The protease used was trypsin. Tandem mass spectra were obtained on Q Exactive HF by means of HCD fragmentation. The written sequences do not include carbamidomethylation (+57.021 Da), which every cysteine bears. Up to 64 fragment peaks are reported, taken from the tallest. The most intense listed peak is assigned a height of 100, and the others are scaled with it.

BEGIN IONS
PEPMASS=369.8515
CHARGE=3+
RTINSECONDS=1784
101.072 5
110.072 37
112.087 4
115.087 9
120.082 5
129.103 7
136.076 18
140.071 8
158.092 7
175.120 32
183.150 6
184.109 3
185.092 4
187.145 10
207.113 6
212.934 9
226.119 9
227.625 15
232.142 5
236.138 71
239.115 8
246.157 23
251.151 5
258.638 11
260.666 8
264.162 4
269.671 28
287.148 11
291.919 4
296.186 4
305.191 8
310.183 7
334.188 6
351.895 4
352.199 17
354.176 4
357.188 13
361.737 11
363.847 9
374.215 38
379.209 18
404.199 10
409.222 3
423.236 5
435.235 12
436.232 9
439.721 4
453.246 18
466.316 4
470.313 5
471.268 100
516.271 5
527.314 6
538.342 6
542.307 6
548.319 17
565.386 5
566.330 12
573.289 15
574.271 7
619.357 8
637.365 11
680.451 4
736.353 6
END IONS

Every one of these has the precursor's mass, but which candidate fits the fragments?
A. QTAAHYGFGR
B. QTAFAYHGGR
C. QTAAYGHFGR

(C)

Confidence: 0.99
Fragment assignments: 101.072 a1, 110.072 immonium H, 112.087 immonium R-NH3, 120.082 immonium F, 136.076 immonium Y, 158.092 y1-NH3, 175.120 y1, 232.142 y2, 258.638 y4 2+, 287.148 y5 2+, 354.176 b4-H2O, 363.847 parent-H2O 3+, 379.209 y3, 404.199 y7 2+, 439.721 y8 2+, 516.271 y4, 573.289 y5, 736.353 y6